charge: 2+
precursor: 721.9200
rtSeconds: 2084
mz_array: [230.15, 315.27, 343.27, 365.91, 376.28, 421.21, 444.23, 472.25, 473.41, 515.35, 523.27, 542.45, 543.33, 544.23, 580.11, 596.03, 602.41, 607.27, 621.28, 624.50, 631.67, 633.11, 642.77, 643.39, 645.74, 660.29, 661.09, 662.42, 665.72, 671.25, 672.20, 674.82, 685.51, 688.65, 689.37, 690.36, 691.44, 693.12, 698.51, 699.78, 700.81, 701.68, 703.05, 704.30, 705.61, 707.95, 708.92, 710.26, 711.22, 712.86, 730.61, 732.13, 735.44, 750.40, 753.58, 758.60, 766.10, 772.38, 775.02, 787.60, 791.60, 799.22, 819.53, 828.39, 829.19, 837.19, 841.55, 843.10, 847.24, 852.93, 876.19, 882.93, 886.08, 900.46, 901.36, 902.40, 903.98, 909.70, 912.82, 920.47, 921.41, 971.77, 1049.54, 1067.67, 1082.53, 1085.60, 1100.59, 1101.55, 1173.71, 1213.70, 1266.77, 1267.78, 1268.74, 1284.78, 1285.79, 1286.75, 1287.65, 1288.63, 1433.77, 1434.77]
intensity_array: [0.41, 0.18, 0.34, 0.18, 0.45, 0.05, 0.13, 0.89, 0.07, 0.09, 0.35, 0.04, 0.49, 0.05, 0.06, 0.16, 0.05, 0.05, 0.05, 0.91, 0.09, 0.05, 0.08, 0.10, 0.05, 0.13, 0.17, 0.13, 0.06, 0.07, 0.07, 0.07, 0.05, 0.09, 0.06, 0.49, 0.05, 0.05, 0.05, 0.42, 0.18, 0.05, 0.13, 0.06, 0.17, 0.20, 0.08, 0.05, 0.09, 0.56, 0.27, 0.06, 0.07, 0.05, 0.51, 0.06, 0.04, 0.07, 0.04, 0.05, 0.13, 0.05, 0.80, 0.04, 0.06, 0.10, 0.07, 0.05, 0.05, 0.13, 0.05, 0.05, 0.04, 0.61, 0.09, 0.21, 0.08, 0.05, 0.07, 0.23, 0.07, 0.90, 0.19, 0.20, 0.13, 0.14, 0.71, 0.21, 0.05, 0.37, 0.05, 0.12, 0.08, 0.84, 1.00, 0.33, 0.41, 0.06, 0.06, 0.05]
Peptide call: (tmt)-LEAFETFK(tmt)
P(correct): 99%
PTMs: a TMT 6/10/11-plex tag on the N-terminus and a TMT 6/10/11-plex tag on K8
Molecular formula: C63[13C]8H109N11[15N]2O18
Calculated monoisotopic mass: 1441.8223 Da
Intensity explained: 49%
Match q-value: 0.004
Source protein: Sorbitol dehydrogenase (SORD, Q00796)
Taxon: Homo sapiens
Cleavage: one end was not made by the enzyme
Order not shown by the fragments: none
Assigned peaks: {"376.28": "y1", "523.27": "y2", "624.50": "y3", "753.58": "y4", "900.46": "y5", "1100.59": "y7", "343.27": "b1", "472.25": "b2", "543.33": "b3", "690.36": "b4", "819.53": "b5", "920.47": "b6", "1067.67": "b7", "607.27": "y3-NH3", "735.44": "y4-H2O", "1082.53": "y7-H2O", "902.40": "b6-H2O", "1049.54": "b7-H2O", "315.27": "a1", "444.23": "a2", "515.35": "a3", "662.42": "a4", "712.86": "precursor-H2O++", "473.41": "b2 13C", "544.23": "b3 13C", "691.44": "b4 13C", "901.36": "y5 13C", "921.41": "b6 13C", "1101.55": "y7 13C"}

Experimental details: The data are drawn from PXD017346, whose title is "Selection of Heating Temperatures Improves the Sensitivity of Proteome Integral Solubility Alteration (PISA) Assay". Species sampled: Homo sapiens. Sample conditions: material: cell line lysate. Cleavage enzyme: trypsin. The instrument was Orbitrap Fusion, and the fragmentation method was CID. Fragments were measured at unit resolution, so match them within 0.5 m/z.